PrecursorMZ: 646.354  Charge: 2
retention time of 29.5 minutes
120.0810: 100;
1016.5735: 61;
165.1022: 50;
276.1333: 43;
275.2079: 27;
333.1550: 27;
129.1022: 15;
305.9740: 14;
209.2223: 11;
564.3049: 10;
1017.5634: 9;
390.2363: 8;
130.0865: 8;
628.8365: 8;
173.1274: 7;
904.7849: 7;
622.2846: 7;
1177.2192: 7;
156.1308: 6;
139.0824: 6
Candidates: {"FQGLQQTVDKK": "90%"}
Modified residues: none; Monoisotopic mass: 1290.6932 Da; Share of listed intensity explained: 69%; Bonds covered: 4 of 10; Protein: Cubilin (CUBN, O60494); Protein's organism: Homo sapiens; Order not shown by the fragments: F1-Q2, L4-V8
Fragment ions: 120.0810 is imm F | 1016.5735 is y9 | 276.1333 is b2 | 275.2079 is y2 | 333.1550 is b3 | 129.1022 is y1-H2O | 564.3049 is b10-H2O^2+ | 390.2363 is y3 | 130.0865 is y1-NH3

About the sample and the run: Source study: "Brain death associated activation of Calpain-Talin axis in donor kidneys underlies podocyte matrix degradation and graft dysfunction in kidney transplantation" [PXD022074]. Sample organism: Homo sapiens. Conditions of this sample: run type: fraction series; material: kidney cortex biopsy, pooled; fraction: gel slice 03. Proteins were digested with trypsin. Data were collected on Q Exactive HF.